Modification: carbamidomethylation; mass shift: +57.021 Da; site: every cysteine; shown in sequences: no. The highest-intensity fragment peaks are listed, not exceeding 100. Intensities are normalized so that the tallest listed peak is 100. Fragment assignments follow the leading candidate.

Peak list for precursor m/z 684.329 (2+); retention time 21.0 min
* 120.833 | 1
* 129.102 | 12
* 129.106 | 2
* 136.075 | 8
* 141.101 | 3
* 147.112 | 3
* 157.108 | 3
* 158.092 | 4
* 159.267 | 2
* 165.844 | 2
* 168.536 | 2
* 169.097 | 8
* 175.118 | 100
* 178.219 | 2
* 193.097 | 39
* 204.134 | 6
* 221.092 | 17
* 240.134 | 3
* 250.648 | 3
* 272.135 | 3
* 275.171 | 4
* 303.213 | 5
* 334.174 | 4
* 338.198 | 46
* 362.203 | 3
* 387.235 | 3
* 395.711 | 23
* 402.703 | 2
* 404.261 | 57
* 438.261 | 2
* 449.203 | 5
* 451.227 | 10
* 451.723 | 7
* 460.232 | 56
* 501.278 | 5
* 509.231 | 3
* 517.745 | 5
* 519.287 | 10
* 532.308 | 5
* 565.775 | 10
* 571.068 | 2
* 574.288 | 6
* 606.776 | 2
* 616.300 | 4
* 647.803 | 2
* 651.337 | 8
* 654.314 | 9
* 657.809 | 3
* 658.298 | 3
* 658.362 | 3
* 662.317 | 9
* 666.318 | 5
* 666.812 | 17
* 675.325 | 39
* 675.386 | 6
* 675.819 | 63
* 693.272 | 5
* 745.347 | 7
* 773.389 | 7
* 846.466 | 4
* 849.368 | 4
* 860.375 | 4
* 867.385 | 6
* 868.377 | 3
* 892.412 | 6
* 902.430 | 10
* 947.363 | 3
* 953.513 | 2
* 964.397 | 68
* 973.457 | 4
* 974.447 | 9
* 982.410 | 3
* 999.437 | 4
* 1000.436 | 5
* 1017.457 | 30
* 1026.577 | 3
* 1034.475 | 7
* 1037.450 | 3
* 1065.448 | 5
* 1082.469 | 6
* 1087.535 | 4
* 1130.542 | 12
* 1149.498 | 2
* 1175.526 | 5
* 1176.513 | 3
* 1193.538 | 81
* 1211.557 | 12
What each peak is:
ion	m/z
y1	175.118
b10	1193.538
b8	964.397
precursor-NH3(2+)	675.819
y3	404.261
y7(2+)	460.232
y5(2+)	338.198
precursor-H2O(2+)	675.325
a2	193.097
y8-NH3	1017.457
y6(2+)	395.711
b2	221.092
y9-NH3	1130.542
y7-NH3	902.430
y4	519.287
y7-H2O(2+)	451.227
y9-NH3(2+)	565.775
immonium Y	136.075
y7-NH3(2+)	451.723
y6-NH3	773.389
y8	1034.475
y9(2+)	574.288
y5	675.386
b10-H2O	1175.526
y8(2+)	517.745
b9	1065.448
y4-H2O	501.278
b6	693.272
b4	449.203
y2	303.213
b7	849.368
b3	334.174
y1-NH3	158.092
y5-NH3	658.362
y8-NH3(2+)	509.231
y3-NH3	387.235
a9	1037.450
y1-H2O	157.108
b10-NH3	1176.513
b8-NH3	947.363
int. DR	272.135
Sequence: GYLDEDRDTKR (confident, 99%)
Mods: none
Calculated mass: 1366.6477 Da
Explained intensity: 79%
Cleavages seen: 9 of 10
Protein match: TonB-dependent receptor (Fjoh_4785, A5FAJ0)
Position in protein: 298-308
Protein's organism: Flavobacterium johnsoniae
Residues whose order the peaks leave open: G1-Y2

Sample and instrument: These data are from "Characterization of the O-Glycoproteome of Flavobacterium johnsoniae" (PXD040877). The biological source of the sample is Flavobacterium johnsoniae UW101. Recorded for this sample: strain: UW101; extract: SDS-PAGE gel bands, trypsin digest. Digested with trypsin. Note that the instrument was Orbitrap Fusion Lumos.